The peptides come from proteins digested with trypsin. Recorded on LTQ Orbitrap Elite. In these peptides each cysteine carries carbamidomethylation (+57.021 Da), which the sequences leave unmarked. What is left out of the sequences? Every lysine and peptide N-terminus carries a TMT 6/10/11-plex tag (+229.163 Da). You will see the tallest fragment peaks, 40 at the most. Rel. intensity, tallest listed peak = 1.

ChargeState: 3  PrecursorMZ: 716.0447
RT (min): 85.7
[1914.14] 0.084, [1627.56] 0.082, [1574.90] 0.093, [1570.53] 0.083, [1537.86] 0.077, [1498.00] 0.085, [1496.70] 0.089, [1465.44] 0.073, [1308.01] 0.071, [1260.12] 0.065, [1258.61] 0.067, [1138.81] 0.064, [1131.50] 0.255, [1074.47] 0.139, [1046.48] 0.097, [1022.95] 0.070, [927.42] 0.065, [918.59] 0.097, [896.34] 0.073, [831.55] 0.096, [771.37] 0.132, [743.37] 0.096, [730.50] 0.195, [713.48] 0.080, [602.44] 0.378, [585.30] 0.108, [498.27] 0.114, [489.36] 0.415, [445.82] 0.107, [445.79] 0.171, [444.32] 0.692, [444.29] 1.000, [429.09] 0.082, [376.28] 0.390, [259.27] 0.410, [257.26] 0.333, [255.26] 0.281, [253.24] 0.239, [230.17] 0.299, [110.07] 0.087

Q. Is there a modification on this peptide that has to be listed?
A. No modifications to list.

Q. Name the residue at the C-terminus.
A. That is lysine (K).

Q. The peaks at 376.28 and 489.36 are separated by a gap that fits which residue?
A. A gap of 113.08 fits leucine or isoleucine (L/I), residue mass 113.08.

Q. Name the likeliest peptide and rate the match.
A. MHSGESSEGPSTQLLK
Certainty: 99%
Other possibilities: -

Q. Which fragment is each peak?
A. 110.07 immonium H | 230.17 tag ion | 376.28 y1 | 489.36 y2 | 498.27 b2 | 585.30 b3 | 602.44 y3 | 713.48 y4-NH3 | 730.50 y4 | 743.37 a5 | 771.37 b5 | 831.55 y5 | 918.59 y6 | 927.42 b7-H2O | 1046.48 a8 | 1074.47 b8 | 1131.50 b9

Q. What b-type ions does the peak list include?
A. b2, b3, b5, b8 and b9.

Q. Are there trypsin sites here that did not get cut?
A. Missed sites: 0.

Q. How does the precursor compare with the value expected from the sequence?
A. m/z calculated: 716.0453. Resulting error: -0.9 ppm.

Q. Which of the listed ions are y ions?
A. y1, y2, y3, y4, y5 and y6.